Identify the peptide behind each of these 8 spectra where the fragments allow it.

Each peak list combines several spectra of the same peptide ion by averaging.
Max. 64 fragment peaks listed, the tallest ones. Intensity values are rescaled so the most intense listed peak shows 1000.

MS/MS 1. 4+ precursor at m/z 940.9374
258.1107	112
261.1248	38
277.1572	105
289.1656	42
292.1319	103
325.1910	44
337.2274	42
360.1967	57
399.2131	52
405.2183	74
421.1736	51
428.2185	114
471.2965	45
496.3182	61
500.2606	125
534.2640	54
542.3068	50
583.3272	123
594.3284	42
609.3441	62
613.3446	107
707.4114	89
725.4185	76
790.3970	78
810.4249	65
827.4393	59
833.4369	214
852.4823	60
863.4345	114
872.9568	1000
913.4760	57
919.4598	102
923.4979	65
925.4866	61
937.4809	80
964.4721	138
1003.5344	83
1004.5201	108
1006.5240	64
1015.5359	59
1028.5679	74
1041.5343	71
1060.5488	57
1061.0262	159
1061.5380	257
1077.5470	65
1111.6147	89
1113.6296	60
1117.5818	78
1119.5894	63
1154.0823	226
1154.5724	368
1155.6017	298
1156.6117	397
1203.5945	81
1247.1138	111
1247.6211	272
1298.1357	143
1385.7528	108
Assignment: IYQEFEGDNATWWNFDPRVEWLMGYLTSHR
Conf.: 90%
Other contenders: none close
PTMs: none
Fragment matches:
258.1107	112 "unassigned"
261.1248	38 "unassigned"
277.1572	105 "b2"
289.1656	42 "unassigned"
292.1319	103 "unassigned"
325.1910	44 "unassigned"
337.2274	42 "unassigned"
360.1967	57 "unassigned"
399.2131	52 "y3"
405.2183	74 "b3"
421.1736	51 "int(YQE)"
428.2185	114 "unassigned"
471.2965	45 "unassigned"
496.3182	61 "unassigned"
500.2606	125 "y4"
534.2640	54 "b4"
542.3068	50 "unassigned"
583.3272	123 "unassigned"
594.3284	42 "unassigned"
609.3441	62 "unassigned"
613.3446	107 "y5"
707.4114	89 "unassigned"
725.4185	76 "unassigned"
790.3970	78 "unassigned"
810.4249	65 "unassigned"
827.4393	59 "unassigned"
833.4369	214 "y7"
852.4823	60 "unassigned"
863.4345	114 "unassigned"
872.9568	1000 "y14^2"
913.4760	57 "unassigned"
919.4598	102 "unassigned"
923.4979	65 "unassigned"
925.4866	61 "unassigned"
937.4809	80 "unassigned"
964.4721	138 "y8"
1003.5344	83 "unassigned"
1004.5201	108 "unassigned"
1006.5240	64 "unassigned"
1015.5359	59 "unassigned"
1028.5679	74 "unassigned"
1041.5343	71 "unassigned"
1060.5488	57 "y9-NH3"
1061.0262	159 "y17^2"
1061.5380	257 "y17^2+i"
1077.5470	65 "y9"
1111.6147	89 "unassigned"
1113.6296	60 "unassigned"
1117.5818	78 "unassigned"
1119.5894	63 "unassigned"
1154.0823	226 "y18^2"
1154.5724	368 "y18^2+i"
1155.6017	298 "unassigned"
1156.6117	397 "unassigned"
1203.5945	81 "unassigned"
1247.1138	111 "y19^2"
1247.6211	272 "y19^2+i"
1298.1357	143 "unassigned"
1385.7528	108 "unassigned"

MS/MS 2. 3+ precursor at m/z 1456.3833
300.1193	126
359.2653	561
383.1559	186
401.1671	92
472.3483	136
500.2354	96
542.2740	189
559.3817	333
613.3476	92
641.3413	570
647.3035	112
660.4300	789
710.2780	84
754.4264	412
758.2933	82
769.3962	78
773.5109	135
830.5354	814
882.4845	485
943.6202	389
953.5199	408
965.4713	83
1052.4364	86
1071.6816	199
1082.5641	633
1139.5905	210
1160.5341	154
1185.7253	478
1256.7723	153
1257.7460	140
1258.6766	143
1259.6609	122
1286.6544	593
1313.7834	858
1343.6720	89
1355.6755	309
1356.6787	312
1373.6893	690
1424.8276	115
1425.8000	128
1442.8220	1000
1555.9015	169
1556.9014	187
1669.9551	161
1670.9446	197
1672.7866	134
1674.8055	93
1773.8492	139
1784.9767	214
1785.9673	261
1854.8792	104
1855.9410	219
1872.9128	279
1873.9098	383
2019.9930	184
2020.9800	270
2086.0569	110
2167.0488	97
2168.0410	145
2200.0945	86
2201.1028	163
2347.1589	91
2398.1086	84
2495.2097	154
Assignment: IYQHVLQAEGFSPSDTVFFDDN(+0.98)ADNIEGANQLGITSILVK
Conf.: 70%
Other contenders: IYQHVLQAEGFSPSDTVFFDDNADN(+0.98)IEGANQLGITSILVK 30%
Positional isomers that this scan does not fully resolve.
Fragment matches (top candidate):
300.1193	126 "int(PSD)"
359.2653	561 "y3"
383.1559	186 "unassigned"
401.1671	92 "int(PSDT)"
472.3483	136 "y4"
500.2354	96 "int(PSDTV)"
542.2740	189 "b4"
559.3817	333 "y5"
613.3476	92 "a5"
641.3413	570 "b5"
647.3035	112 "int(PSDTVF)"
660.4300	789 "y6"
710.2780	84 "unassigned"
754.4264	412 "b6"
758.2933	82 "unassigned"
769.3962	78 "unassigned"
773.5109	135 "y7"
830.5354	814 "y8"
882.4845	485 "b7"
943.6202	389 "y9"
953.5199	408 "b8"
965.4713	83 "unassigned"
1052.4364	86 "unassigned"
1071.6816	199 "y10"
1082.5641	633 "b9"
1139.5905	210 "b10"
1160.5341	154 "unassigned"
1185.7253	478 "y11"
1256.7723	153 "y12"
1257.7460	140 "unassigned"
1258.6766	143 "unassigned"
1259.6609	122 "unassigned"
1286.6544	593 "b11"
1313.7834	858 "y13"
1343.6720	89 "unassigned"
1355.6755	309 "b12-H2O"
1356.6787	312 "b12-H2O+i"
1373.6893	690 "b12"
1424.8276	115 "y14-H2O"
1425.8000	128 "y14-NH3"
1442.8220	1000 "y14"
1555.9015	169 "y15"
1556.9014	187 "y15+i"
1669.9551	161 "y16"
1670.9446	197 "y16+i"
1672.7866	134 "b15"
1674.8055	93 "unassigned"
1773.8492	139 "b16"
1784.9767	214 "y17"
1785.9673	261 "y17+i"
1854.8792	104 "b17-H2O"
1855.9410	219 "unassigned"
1872.9128	279 "b17"
1873.9098	383 "b17+i"
2019.9930	184 "b18"
2020.9800	270 "b18+i"
2086.0569	110 "y20"
2167.0488	97 "b19"
2168.0410	145 "b19+i"
2200.0945	86 "unassigned"
2201.1028	163 "y21"
2347.1589	91 "unassigned"
2398.1086	84 "unassigned"
2495.2097	154 "y23"

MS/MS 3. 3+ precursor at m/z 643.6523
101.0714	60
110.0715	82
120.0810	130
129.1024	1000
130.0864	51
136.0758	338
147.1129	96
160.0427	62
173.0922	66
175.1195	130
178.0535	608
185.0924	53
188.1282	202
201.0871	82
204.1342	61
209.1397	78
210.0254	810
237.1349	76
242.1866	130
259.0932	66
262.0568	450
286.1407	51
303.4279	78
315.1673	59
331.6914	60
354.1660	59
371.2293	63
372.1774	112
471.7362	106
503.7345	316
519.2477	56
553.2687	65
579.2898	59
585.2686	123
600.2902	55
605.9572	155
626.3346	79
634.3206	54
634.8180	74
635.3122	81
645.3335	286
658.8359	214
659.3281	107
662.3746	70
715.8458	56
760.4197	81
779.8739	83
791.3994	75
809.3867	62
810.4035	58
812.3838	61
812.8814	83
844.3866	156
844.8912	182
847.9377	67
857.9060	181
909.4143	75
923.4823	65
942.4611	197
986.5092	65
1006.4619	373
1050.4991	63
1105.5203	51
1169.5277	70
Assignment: IKEELFYPSNEEKM(+15.99)R
Conf.: 99%
Other contenders: none close
PTMs: oxidation on M14
Fragment matches:
101.0714	60 "unassigned"
110.0715	82 "unassigned"
120.0810	130 "imm(F)"
129.1024	1000 "unassigned"
130.0864	51 "unassigned"
136.0758	338 "imm(Y)"
147.1129	96 "unassigned"
160.0427	62 "unassigned"
173.0922	66 "unassigned"
175.1195	130 "y1"
178.0535	608 "unassigned"
185.0924	53 "unassigned"
188.1282	202 "unassigned"
201.0871	82 "unassigned"
204.1342	61 "unassigned"
209.1397	78 "unassigned"
210.0254	810 "unassigned"
237.1349	76 "unassigned"
242.1866	130 "b2"
259.0932	66 "unassigned"
262.0568	450 "unassigned"
286.1407	51 "unassigned"
303.4279	78 "unassigned"
315.1673	59 "unassigned"
331.6914	60 "unassigned"
354.1660	59 "int(EEL-H2O)"
371.2293	63 "b3"
372.1774	112 "int(EEL)"
471.7362	106 "y8-CH4SO^2"
503.7345	316 "y8^2"
519.2477	56 "int(EELF)"
553.2687	65 "y9-CH4SO^2"
579.2898	59 "y4"
585.2686	123 "y9^2"
600.2902	55 "unassigned"
605.9572	155 "y14^3"
626.3346	79 "unassigned"
634.3206	54 "unassigned"
634.8180	74 "unassigned"
635.3122	81 "unassigned"
645.3335	286 "unassigned"
658.8359	214 "unassigned"
659.3281	107 "unassigned"
662.3746	70 "unassigned"
715.8458	56 "unassigned"
760.4197	81 "b6"
779.8739	83 "y12^2"
791.3994	75 "unassigned"
809.3867	62 "unassigned"
810.4035	58 "unassigned"
812.3838	61 "y13-CH4SO^2"
812.8814	83 "y13-CH4SO^2+i"
844.3866	156 "y13^2"
844.8912	182 "y13^2+i"
847.9377	67 "unassigned"
857.9060	181 "unassigned"
909.4143	75 "y7"
923.4823	65 "b7"
942.4611	197 "y8-CH4SO"
986.5092	65 "unassigned"
1006.4619	373 "y8"
1050.4991	63 "unassigned"
1105.5203	51 "y9-CH4SO"
1169.5277	70 "y9"

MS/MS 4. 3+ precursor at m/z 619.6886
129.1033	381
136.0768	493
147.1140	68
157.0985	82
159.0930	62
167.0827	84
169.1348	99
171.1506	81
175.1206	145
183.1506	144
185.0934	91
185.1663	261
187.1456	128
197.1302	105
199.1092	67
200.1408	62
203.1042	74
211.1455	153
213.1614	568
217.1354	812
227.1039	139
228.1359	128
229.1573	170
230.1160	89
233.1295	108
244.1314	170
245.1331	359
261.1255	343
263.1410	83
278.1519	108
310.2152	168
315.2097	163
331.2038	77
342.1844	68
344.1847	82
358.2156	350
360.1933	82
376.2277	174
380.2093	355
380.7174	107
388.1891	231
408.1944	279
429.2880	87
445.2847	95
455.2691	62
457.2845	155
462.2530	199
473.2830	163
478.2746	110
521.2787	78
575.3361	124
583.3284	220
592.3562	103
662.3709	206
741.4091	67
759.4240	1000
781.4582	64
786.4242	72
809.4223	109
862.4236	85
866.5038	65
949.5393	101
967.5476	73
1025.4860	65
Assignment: IGLGTVELTTLPSLGMVR
Conf.: 90%
Other contenders: none close
PTMs: none
Fragment matches:
129.1033	381 "unassigned"
136.0768	493 "unassigned"
147.1140	68 "unassigned"
157.0985	82 "unassigned"
159.0930	62 "unassigned"
167.0827	84 "unassigned"
169.1348	99 "unassigned"
171.1506	81 "unassigned"
175.1206	145 "y1"
183.1506	144 "unassigned"
185.0934	91 "unassigned"
185.1663	261 "unassigned"
187.1456	128 "unassigned"
197.1302	105 "unassigned"
199.1092	67 "unassigned"
200.1408	62 "unassigned"
203.1042	74 "unassigned"
211.1455	153 "unassigned"
213.1614	568 "unassigned"
217.1354	812 "unassigned"
227.1039	139 "unassigned"
228.1359	128 "int(GLG)"
229.1573	170 "unassigned"
230.1160	89 "unassigned"
233.1295	108 "unassigned"
244.1314	170 "unassigned"
245.1331	359 "unassigned"
261.1255	343 "unassigned"
263.1410	83 "unassigned"
278.1519	108 "unassigned"
310.2152	168 "unassigned"
315.2097	163 "unassigned"
331.2038	77 "unassigned"
342.1844	68 "unassigned"
344.1847	82 "int(ELT)"
358.2156	350 "unassigned"
360.1933	82 "unassigned"
376.2277	174 "unassigned"
380.2093	355 "unassigned"
380.7174	107 "unassigned"
388.1891	231 "unassigned"
408.1944	279 "unassigned"
429.2880	87 "unassigned"
445.2847	95 "unassigned"
455.2691	62 "unassigned"
457.2845	155 "unassigned"
462.2530	199 "y4"
473.2830	163 "unassigned"
478.2746	110 "y9-H2O^2"
521.2787	78 "unassigned"
575.3361	124 "y5"
583.3284	220 "unassigned"
592.3562	103 "unassigned"
662.3709	206 "y6"
741.4091	67 "y7-H2O"
759.4240	1000 "y7"
781.4582	64 "unassigned"
786.4242	72 "unassigned"
809.4223	109 "unassigned"
862.4236	85 "unassigned"
866.5038	65 "b9-H2O"
949.5393	101 "unassigned"
967.5476	73 "b10-H2O"
1025.4860	65 "unassigned"

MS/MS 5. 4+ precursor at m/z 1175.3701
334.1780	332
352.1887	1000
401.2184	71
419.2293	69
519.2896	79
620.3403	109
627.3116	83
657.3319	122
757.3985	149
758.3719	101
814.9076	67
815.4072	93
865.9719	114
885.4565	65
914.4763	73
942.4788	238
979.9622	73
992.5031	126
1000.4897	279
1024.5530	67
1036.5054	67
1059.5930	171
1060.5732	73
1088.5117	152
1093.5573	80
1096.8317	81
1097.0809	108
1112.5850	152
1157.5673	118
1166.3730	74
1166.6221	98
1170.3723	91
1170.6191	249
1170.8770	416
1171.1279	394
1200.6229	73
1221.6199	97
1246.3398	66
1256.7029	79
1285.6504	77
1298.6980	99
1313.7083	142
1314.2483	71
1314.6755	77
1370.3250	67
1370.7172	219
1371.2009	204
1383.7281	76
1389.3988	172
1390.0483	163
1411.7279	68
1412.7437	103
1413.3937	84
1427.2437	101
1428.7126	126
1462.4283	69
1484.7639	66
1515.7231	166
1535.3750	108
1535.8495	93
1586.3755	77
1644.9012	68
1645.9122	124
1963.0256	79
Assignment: ISIFAGQ(+0.98)SGVGKSSLLN(+0.98)ALLGLQKEILTNDISDNSGLGQHTTTAAR
Conf.: 65%
Other contenders: ISIFAGQSGVGKSSLLN(+0.98)ALLGLQKEILTN(+0.98)DISDNSGLGQHTTTAAR 15%; ISIFAGQSGVGKSSLLN(+0.98)ALLGLQ(+0.98)KEILTNDISDNSGLGQHTTTAAR 10%
Positional isomers that this scan does not fully resolve.
Fragment matches (top candidate):
334.1780	332 "unassigned"
352.1887	1000 "unassigned"
401.2184	71 "y4-NH3"
419.2293	69 "int(SIFA)"
519.2896	79 "y5"
620.3403	109 "y6"
627.3116	83 "unassigned"
657.3319	122 "y13^2"
757.3985	149 "y7"
758.3719	101 "y15^2"
814.9076	67 "y16^2"
815.4072	93 "y16^2+i"
865.9719	114 "unassigned"
885.4565	65 "y8"
914.4763	73 "unassigned"
942.4788	238 "y9"
979.9622	73 "y19^2"
992.5031	126 "unassigned"
1000.4897	279 "unassigned"
1024.5530	67 "unassigned"
1036.5054	67 "y20^2"
1059.5930	171 "unassigned"
1060.5732	73 "unassigned"
1088.5117	152 "unassigned"
1093.5573	80 "unassigned"
1096.8317	81 "unassigned"
1097.0809	108 "y43^4"
1112.5850	152 "y11"
1157.5673	118 "y22^2"
1166.3730	74 "unassigned"
1166.6221	98 "unassigned"
1170.3723	91 "unassigned"
1170.6191	249 "unassigned"
1170.8770	416 "precursor-H2O^4"
1171.1279	394 "precursor-NH3^4"
1200.6229	73 "unassigned"
1221.6199	97 "y23^2"
1246.3398	66 "unassigned"
1256.7029	79 "unassigned"
1285.6504	77 "y24^2"
1298.6980	99 "y38^3"
1313.7083	142 "unassigned"
1314.2483	71 "b26^2"
1314.6755	77 "unassigned"
1370.3250	67 "unassigned"
1370.7172	219 "y26^2"
1371.2009	204 "y26^2+i"
1383.7281	76 "unassigned"
1389.3988	172 "unassigned"
1390.0483	163 "unassigned"
1411.7279	68 "unassigned"
1412.7437	103 "unassigned"
1413.3937	84 "y42^3"
1427.2437	101 "y27^2"
1428.7126	126 "unassigned"
1462.4283	69 "y43^3"
1484.7639	66 "unassigned"
1515.7231	166 "y15"
1535.3750	108 "unassigned"
1535.8495	93 "b30^2"
1586.3755	77 "unassigned"
1644.9012	68 "unassigned"
1645.9122	124 "unassigned"
1963.0256	79 "b39-NH3^2"

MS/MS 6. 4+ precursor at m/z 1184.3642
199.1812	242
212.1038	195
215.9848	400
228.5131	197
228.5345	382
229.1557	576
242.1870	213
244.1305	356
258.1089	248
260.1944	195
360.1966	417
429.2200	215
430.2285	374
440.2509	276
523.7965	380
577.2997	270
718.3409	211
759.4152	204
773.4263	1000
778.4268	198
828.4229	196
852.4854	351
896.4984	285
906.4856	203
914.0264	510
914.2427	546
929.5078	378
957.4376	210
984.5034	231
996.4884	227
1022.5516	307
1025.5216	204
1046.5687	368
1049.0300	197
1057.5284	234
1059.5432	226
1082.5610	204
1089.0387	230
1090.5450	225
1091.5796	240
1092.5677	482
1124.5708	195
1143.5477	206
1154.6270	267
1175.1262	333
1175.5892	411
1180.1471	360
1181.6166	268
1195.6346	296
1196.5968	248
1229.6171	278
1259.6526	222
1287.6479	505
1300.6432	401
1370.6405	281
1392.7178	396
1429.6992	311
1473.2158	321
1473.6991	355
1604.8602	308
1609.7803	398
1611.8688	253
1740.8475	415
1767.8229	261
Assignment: IKQEVDDSGLTLMQILLTHGHLDHVGAAAELAQHYGVPVFGPEK
Conf.: 60%
Other contenders: other 40%
Fragment matches:
199.1812	242 "unassigned"
212.1038	195 "unassigned"
215.9848	400 "unassigned"
228.5131	197 "unassigned"
228.5345	382 "unassigned"
229.1557	576 "unassigned"
242.1870	213 "b2"
244.1305	356 "unassigned"
258.1089	248 "unassigned"
260.1944	195 "unassigned"
360.1966	417 "unassigned"
429.2200	215 "unassigned"
430.2285	374 "y4"
440.2509	276 "unassigned"
523.7965	380 "unassigned"
577.2997	270 "y5"
718.3409	211 "unassigned"
759.4152	204 "unassigned"
773.4263	1000 "y7"
778.4268	198 "unassigned"
828.4229	196 "b7"
852.4854	351 "unassigned"
896.4984	285 "unassigned"
906.4856	203 "unassigned"
914.0264	510 "unassigned"
914.2427	546 "unassigned"
929.5078	378 "y9"
957.4376	210 "unassigned"
984.5034	231 "unassigned"
996.4884	227 "unassigned"
1022.5516	307 "unassigned"
1025.5216	204 "unassigned"
1046.5687	368 "unassigned"
1049.0300	197 "unassigned"
1057.5284	234 "unassigned"
1059.5432	226 "y30^3"
1082.5610	204 "unassigned"
1089.0387	230 "y21^2"
1090.5450	225 "unassigned"
1091.5796	240 "unassigned"
1092.5677	482 "y10"
1124.5708	195 "unassigned"
1143.5477	206 "unassigned"
1154.6270	267 "unassigned"
1175.1262	333 "unassigned"
1175.5892	411 "unassigned"
1180.1471	360 "precursor-NH3^4"
1181.6166	268 "unassigned"
1195.6346	296 "unassigned"
1196.5968	248 "unassigned"
1229.6171	278 "y11"
1259.6526	222 "unassigned"
1287.6479	505 "unassigned"
1300.6432	401 "unassigned"
1370.6405	281 "unassigned"
1392.7178	396 "unassigned"
1429.6992	311 "unassigned"
1473.2158	321 "unassigned"
1473.6991	355 "unassigned"
1604.8602	308 "unassigned"
1609.7803	398 "unassigned"
1611.8688	253 "unassigned"
1740.8475	415 "unassigned"
1767.8229	261 "unassigned"

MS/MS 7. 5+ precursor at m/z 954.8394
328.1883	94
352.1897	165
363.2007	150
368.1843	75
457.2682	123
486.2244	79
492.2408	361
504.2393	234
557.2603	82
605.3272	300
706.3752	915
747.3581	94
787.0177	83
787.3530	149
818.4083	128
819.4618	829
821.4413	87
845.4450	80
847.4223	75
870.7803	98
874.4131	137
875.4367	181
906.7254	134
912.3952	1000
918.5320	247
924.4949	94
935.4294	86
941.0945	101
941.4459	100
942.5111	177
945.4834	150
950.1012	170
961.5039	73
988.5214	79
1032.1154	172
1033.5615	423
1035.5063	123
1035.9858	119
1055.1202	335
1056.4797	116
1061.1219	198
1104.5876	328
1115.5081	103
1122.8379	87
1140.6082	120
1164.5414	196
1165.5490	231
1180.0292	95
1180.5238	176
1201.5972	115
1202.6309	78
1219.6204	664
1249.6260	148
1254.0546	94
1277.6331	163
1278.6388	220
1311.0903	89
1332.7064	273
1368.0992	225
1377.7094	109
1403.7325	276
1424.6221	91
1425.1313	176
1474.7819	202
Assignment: IN(+0.98)AAVAKDDTQIHTHMC(+57.02)YC(+57.02)EFN(+0.98)DIMDSIAALDADVITIETSR
Conf.: 90%
Other contenders: none close
PTMs: deamidation on N2, carbamidomethylation on C17, carbamidomethylation on C19 and deamidation on N22
Fragment matches:
328.1883	94 "int(DVI)"
352.1897	165 "unassigned"
363.2007	150 "y3"
368.1843	75 "unassigned"
457.2682	123 "int(ITIE)"
486.2244	79 "unassigned"
492.2408	361 "y4"
504.2393	234 "unassigned"
557.2603	82 "unassigned"
605.3272	300 "y5"
706.3752	915 "y6"
747.3581	94 "unassigned"
787.0177	83 "unassigned"
787.3530	149 "b20^3"
818.4083	128 "unassigned"
819.4618	829 "y7"
821.4413	87 "unassigned"
845.4450	80 "unassigned"
847.4223	75 "unassigned"
870.7803	98 "unassigned"
874.4131	137 "b16^2"
875.4367	181 "unassigned"
906.7254	134 "unassigned"
912.3952	1000 "unassigned"
918.5320	247 "y8"
924.4949	94 "unassigned"
935.4294	86 "unassigned"
941.0945	101 "unassigned"
941.4459	100 "unassigned"
942.5111	177 "unassigned"
945.4834	150 "unassigned"
950.1012	170 "unassigned"
961.5039	73 "unassigned"
988.5214	79 "unassigned"
1032.1154	172 "unassigned"
1033.5615	423 "y9"
1035.5063	123 "unassigned"
1035.9858	119 "b18^2"
1055.1202	335 "unassigned"
1056.4797	116 "unassigned"
1061.1219	198 "unassigned"
1104.5876	328 "y10"
1115.5081	103 "unassigned"
1122.8379	87 "unassigned"
1140.6082	120 "unassigned"
1164.5414	196 "unassigned"
1165.5490	231 "unassigned"
1180.0292	95 "unassigned"
1180.5238	176 "b20^2"
1201.5972	115 "y11-H2O"
1202.6309	78 "unassigned"
1219.6204	664 "y11"
1249.6260	148 "unassigned"
1254.0546	94 "b21^2"
1277.6331	163 "unassigned"
1278.6388	220 "unassigned"
1311.0903	89 "unassigned"
1332.7064	273 "y12"
1368.0992	225 "unassigned"
1377.7094	109 "unassigned"
1403.7325	276 "y13"
1424.6221	91 "unassigned"
1425.1313	176 "unassigned"
1474.7819	202 "y14"

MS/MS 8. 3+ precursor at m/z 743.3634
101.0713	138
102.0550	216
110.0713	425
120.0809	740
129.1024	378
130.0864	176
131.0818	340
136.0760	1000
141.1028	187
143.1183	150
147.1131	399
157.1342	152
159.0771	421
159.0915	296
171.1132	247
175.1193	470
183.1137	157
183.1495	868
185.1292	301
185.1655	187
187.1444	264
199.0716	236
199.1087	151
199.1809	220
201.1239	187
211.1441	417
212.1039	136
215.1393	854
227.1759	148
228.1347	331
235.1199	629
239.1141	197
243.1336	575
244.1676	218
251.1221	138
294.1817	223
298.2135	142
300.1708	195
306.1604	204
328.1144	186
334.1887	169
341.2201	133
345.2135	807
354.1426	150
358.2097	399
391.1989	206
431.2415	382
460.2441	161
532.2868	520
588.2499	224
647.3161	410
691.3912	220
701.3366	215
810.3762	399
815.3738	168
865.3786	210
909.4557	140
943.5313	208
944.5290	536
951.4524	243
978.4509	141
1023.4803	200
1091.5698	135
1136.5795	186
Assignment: IEESEIN(+0.98)YLLNVYN(+0.98)THFK
Conf.: 95%
Other contenders: none close
PTMs: deamidation on N7 and deamidation on N14
Fragment matches:
101.0713	138 "unassigned"
102.0550	216 "imm(E)"
110.0713	425 "imm(H)"
120.0809	740 "imm(F)"
129.1024	378 "y1-H2O"
130.0864	176 "y1-NH3"
131.0818	340 "unassigned"
136.0760	1000 "imm(Y)"
141.1028	187 "unassigned"
143.1183	150 "unassigned"
147.1131	399 "y1"
157.1342	152 "unassigned"
159.0771	421 "unassigned"
159.0915	296 "unassigned"
171.1132	247 "unassigned"
175.1193	470 "unassigned"
183.1137	157 "unassigned"
183.1495	868 "unassigned"
185.1292	301 "unassigned"
185.1655	187 "unassigned"
187.1444	264 "unassigned"
199.0716	236 "unassigned"
199.1087	151 "unassigned"
199.1809	220 "unassigned"
201.1239	187 "unassigned"
211.1441	417 "unassigned"
212.1039	136 "unassigned"
215.1393	854 "a2"
227.1759	148 "unassigned"
228.1347	331 "unassigned"
235.1199	629 "unassigned"
239.1141	197 "unassigned"
243.1336	575 "b2"
244.1676	218 "unassigned"
251.1221	138 "unassigned"
294.1817	223 "y2"
298.2135	142 "unassigned"
300.1708	195 "unassigned"
306.1604	204 "unassigned"
328.1144	186 "unassigned"
334.1887	169 "unassigned"
341.2201	133 "int(LLN)"
345.2135	807 "unassigned"
354.1426	150 "int(N(+0.98)TH)"
358.2097	399 "unassigned"
391.1989	206 "unassigned"
431.2415	382 "y3"
460.2441	161 "unassigned"
532.2868	520 "y4"
588.2499	224 "b5"
647.3161	410 "y5"
691.3912	220 "unassigned"
701.3366	215 "b6"
810.3762	399 "y6"
815.3738	168 "unassigned"
865.3786	210 "unassigned"
909.4557	140 "y7"
943.5313	208 "unassigned"
944.5290	536 "unassigned"
951.4524	243 "unassigned"
978.4509	141 "unassigned"
1023.4803	200 "y8"
1091.5698	135 "unassigned"
1136.5795	186 "y9"

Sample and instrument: The origin of the sample is Escherichia coli. Fragmented by HCD.